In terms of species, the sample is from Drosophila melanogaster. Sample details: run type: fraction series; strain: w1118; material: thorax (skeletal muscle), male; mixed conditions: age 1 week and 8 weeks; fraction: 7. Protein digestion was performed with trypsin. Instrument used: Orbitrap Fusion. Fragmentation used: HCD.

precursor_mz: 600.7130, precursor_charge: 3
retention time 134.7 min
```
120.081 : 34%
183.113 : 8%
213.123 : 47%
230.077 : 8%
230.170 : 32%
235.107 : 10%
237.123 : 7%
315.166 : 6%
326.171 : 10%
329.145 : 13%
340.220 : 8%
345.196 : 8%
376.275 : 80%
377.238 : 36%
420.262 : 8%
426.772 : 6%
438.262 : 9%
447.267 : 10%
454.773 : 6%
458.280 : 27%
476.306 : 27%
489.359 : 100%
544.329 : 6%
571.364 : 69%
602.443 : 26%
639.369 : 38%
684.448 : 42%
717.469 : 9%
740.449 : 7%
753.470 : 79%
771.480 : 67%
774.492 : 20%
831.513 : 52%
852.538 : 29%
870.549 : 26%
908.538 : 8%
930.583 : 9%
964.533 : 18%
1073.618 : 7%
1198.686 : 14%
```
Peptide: [+229.1629]-DLLISVVGGDIIK[+229.1629]
Reliability: near certain, 99%
Monoisotopic mass: 1799.1174 Da
Precursor error: -0.1 ppm
Bonds covered: 12 of 12
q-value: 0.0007
Source protein: Protein Obscurin (Obsc, A8DYP0)
Residues whose order the peaks leave open: none
Fragment ions:
  230.077 int(GGD)
  230.170 whole tag
  329.145 int(VGGD)
  345.196 b1
  376.275 y1
  458.280 b2
  489.359 y2
  571.364 b3
  602.443 y3
  684.448 b4
  717.469 y4
  753.470 b5-H2O
  771.480 b5
  774.492 y5
  831.513 y6
  852.538 b6-H2O
  870.549 b6
  930.583 y7
  1198.686 b10